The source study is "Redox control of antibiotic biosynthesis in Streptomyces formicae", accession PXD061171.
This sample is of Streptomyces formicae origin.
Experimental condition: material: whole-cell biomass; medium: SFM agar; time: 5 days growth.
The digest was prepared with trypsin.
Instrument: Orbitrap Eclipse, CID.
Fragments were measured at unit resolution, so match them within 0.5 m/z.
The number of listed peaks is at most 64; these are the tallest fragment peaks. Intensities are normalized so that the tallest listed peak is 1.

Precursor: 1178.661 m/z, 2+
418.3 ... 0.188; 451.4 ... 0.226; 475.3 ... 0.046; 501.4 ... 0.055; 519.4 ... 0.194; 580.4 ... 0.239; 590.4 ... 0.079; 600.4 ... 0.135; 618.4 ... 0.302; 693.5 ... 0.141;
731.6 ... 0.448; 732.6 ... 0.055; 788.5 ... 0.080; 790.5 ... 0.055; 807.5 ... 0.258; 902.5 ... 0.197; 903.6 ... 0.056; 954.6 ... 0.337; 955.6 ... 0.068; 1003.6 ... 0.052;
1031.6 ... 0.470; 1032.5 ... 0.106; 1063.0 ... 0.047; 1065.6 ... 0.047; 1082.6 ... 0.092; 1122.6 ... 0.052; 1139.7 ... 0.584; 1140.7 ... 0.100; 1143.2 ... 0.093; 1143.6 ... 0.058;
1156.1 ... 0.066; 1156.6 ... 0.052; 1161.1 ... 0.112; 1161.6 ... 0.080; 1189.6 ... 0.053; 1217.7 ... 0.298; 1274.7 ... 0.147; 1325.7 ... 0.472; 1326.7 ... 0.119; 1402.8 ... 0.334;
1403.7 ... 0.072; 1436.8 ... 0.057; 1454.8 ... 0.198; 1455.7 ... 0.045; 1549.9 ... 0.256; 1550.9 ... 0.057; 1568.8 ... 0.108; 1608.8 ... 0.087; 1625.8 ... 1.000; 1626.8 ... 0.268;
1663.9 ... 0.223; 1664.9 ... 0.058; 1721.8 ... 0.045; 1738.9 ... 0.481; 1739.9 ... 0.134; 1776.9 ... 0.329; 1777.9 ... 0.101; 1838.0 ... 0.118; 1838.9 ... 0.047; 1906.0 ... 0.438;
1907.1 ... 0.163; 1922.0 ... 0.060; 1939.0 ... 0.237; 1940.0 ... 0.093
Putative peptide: (+304.21)-LTVIGNEWGQFNIEK(+304.21), 0.99
Mods: a TMTpro tag on the N-terminus and a TMTpro tag on K15; Molecular formula: C96[13C]14H172N22[15N]4O30; Calculated mass: 2355.3084 Da; Protein: Desferrioxamine E transporter (KY5_2920, A0A291Q8Q3); Residues: 117-131; Species: Streptomyces formicae
Interpreted peaks: 1625.8: y11, 1139.7: y7, 1738.9: y12, 1325.7: y8, 1031.6: b7, 731.6: b4, 1906.0: b14, 954.6: y5, 1402.8: b10, 1776.9: b13, 618.4: b3, 1217.7: b8, 1626.8: y11 13C, 807.5: y4, 1549.9: b11, 580.4: y2, 1939.0: y14, 451.4: y1, 1663.9: b12, 1454.8: y9, 902.5: b6, 519.4: b2, 418.3: b1, 1907.1: b14 13C, 1274.7: b9, 693.5: y3, 600.4: b3-H2O, 1739.9: y12 13C, 1326.7: y8 13C, 1838.0: y13, 1568.8: y10, 1032.5: b7 13C, 1777.9: b13 13C, 1140.7: y7 13C, 1940.0: y14 13C, 1082.6: y6, 1608.8: y11-NH3, 788.5: b5, 590.4: a3, 1403.7: b10 13C, 955.6: y5 13C, 1922.0: y14-NH3, 1664.9: b12 13C, 1436.8: y9-H2O, 903.6: b6 13C, 501.4: b2-H2O, 732.6: b4 13C, 790.5: y4-NH3, 1189.6: a8, 1003.6: a7, 1122.6: y7-NH3, 1838.9: y13 13C, 1065.6: y6-NH3, 1721.8: y12-NH3, 1455.7: y9 13C